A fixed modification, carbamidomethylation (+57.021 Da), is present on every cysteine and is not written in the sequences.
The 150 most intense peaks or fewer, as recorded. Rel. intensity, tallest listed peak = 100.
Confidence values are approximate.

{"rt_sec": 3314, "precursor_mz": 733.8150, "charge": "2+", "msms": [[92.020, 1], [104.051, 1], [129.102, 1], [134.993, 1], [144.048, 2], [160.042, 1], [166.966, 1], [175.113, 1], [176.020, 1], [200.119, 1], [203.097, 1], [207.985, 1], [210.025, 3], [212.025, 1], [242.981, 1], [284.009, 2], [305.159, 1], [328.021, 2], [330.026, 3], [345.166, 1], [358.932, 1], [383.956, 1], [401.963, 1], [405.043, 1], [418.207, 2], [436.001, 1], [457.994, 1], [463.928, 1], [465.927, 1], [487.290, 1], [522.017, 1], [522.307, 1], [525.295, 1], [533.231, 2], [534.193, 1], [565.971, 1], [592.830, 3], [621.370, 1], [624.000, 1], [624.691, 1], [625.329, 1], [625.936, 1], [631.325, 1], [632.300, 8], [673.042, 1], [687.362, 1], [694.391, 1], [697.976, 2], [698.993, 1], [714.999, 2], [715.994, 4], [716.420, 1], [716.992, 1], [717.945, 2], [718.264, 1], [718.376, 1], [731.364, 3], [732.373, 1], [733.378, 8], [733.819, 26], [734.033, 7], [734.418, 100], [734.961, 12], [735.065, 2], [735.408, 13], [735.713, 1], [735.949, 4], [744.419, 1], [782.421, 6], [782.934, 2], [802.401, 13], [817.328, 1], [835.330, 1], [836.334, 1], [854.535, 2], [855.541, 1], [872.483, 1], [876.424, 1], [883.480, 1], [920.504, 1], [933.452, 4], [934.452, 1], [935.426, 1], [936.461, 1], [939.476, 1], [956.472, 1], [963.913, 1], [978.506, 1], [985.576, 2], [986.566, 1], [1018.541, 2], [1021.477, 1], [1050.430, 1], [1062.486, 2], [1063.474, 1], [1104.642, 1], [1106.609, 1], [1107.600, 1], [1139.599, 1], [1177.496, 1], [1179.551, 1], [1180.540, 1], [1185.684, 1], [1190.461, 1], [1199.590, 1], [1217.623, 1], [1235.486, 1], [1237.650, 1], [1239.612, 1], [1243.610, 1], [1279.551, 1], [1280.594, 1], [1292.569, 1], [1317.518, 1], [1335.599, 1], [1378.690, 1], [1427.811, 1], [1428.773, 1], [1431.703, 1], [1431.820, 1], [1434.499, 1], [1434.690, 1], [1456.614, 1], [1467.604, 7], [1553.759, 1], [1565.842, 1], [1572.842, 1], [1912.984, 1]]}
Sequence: MGTDEMAVVDGEGR
Certainty: 0.99
Calculated mass: 1465.6177 Da
Error: -1.6 ppm
Intensity explained: 22%
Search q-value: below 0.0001
What each peak is:
m/z 418.207: y_4
m/z 533.231: y_5
m/z 632.300: y_6
m/z 731.364: y_7
m/z 802.401: y_8
m/z 933.452: y_9
m/z 1062.486: y_10
m/z 1177.496: y_11
m/z 1335.599: y_13
m/z 534.193: b_5
m/z 835.330: b_8
m/z 1235.486: b_12
m/z 718.264: b_7-H2O
m/z 817.328: b_8-H2O
m/z 733.819: p(2+)
m/z 104.051: immonium M
m/z 732.373: y_7 13C
m/z 836.334: b_8 13C
m/z 934.452: y_9 13C

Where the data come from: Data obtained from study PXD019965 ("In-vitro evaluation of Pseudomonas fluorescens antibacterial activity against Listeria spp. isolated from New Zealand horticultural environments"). Organism of origin: Pseudomonas fluorescens. The sample: material: cells; medium: BHI broth; time: 24 h growth; extract: whole-cell lysate, tryptic digest. Digest: trypsin. Spectrometer: TripleTOF 6600.